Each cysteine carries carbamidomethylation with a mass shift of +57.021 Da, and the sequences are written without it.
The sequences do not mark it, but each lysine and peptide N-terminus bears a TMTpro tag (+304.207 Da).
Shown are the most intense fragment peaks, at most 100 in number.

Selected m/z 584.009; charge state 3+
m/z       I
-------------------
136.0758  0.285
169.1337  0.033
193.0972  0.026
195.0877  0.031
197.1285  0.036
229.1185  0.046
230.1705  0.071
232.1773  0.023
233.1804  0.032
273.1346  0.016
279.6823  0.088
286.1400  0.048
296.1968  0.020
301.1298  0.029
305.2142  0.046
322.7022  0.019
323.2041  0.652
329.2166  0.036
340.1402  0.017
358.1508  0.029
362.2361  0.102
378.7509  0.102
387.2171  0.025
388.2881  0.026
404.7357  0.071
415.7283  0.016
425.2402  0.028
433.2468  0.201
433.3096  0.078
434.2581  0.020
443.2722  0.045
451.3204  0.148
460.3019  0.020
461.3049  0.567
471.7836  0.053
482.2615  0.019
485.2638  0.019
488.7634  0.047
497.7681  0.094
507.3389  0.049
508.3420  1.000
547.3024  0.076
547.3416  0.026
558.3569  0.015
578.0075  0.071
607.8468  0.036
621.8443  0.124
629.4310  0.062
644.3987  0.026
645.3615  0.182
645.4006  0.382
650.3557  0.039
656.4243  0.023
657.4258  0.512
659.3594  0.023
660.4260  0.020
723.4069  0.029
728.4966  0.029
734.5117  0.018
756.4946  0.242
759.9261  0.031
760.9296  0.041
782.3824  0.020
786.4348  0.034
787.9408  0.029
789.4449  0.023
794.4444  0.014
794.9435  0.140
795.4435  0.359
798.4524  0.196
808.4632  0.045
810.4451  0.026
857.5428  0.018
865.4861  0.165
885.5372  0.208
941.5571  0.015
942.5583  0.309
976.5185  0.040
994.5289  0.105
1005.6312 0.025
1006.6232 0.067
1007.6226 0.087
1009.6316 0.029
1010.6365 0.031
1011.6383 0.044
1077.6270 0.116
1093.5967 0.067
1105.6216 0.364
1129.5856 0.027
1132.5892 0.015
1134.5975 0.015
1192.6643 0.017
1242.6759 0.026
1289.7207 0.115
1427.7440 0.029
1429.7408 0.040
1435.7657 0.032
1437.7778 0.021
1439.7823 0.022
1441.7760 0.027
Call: GVPVVEGYHGK (confidence 0.99)
Molecular formula: C68[13C]14H130N16[15N]4O21; Matched intensity: 75%; Backbone bonds with an ion: 10 of 10; Protein's organism: Mus musculus; Observed mass: 1749.005 Da; Cleavage: one end was not made by the enzyme
Annotated peaks:
Imm-Y	136.08
int VP-28	169.13
int HG	195.09
int VP	197.13
int VE	229.12
int YH-28	273.13
int VEG	286.14
int VPV	296.20
int YH	301.13
whole tag	305.21
y3(2+)	323.20
int GYH	358.15
b1	362.24
y4(2+)	404.74
int PVVE	425.24
y5(2+)	433.25
a2	433.31
y1	451.32
b2	461.30
int PVVEG	482.26
y6-18(2+)	488.76
y6(2+)	497.77
y2	508.34
y7(2+)	547.30
b3	558.36
prec-18(3+)	578.01
b9(2+)	621.84
a4	629.43
y9(2+)	645.36
y3	645.40
b10(2+)	650.36
b4	657.43
a5	728.50
b5	756.49
y4	808.46
a6	857.54
y5	865.49
b6	885.54
b7	942.56
y6-18	976.52
y6	994.53
a8	1077.63
y7	1093.60
b8	1105.62
y8	1192.66
b9	1242.68
y9	1289.72

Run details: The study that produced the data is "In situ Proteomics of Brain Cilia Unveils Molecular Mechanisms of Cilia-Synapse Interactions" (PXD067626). Taxon: Mus musculus. Protease: trypsin. Fragmented by HCD.